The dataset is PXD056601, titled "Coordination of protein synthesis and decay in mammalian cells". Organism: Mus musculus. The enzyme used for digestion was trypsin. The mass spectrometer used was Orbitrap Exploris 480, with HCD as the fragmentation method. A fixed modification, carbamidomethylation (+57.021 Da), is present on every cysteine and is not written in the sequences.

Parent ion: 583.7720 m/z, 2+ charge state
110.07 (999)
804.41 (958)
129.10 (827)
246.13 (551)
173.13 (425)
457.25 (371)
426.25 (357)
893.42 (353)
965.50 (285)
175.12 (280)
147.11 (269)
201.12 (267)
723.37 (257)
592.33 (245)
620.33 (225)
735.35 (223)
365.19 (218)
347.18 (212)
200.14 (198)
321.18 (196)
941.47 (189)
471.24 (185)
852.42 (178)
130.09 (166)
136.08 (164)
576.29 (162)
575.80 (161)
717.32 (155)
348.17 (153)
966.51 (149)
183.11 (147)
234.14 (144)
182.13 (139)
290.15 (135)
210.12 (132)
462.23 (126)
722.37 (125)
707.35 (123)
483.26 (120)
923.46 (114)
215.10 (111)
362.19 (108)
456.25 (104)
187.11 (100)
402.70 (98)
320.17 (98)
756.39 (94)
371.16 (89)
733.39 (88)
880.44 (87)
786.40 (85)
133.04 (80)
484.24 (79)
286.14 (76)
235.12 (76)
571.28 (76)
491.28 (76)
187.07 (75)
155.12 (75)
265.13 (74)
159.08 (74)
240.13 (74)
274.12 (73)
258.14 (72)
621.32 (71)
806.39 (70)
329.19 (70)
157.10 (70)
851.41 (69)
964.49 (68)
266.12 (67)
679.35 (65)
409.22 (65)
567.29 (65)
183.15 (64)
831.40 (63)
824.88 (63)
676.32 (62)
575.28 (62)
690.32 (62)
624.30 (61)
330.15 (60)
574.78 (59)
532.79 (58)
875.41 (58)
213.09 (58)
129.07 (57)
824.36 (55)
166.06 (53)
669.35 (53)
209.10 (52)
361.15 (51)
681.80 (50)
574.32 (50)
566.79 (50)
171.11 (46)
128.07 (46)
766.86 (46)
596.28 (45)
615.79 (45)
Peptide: CISAN[Deamidated]GHPPGR, probability 0.99
Molecular formula: C47H75N17O16S
Backbone bonds with an ion: 7 of 10
Source protein: Tumor-associated glycoprotein E4 (Pvr, Q60977)
Observed mass: 1165.529 Da
Stretches of unproven order: C1-I2, G6-H7, P9-G10
Peak labels:
- imm(H), 110.07
- a2, 246.13
- y4, 426.25
- y9, 893.42
- y1, 175.12
- y6, 620.33
- y7, 735.35
- b7^2, 371.16
- a1, 133.04
- b2, 274.12
- y8, 806.39
- y3, 329.19
- y4-NH3, 409.22
- y9-H2O, 875.41
- b3, 361.15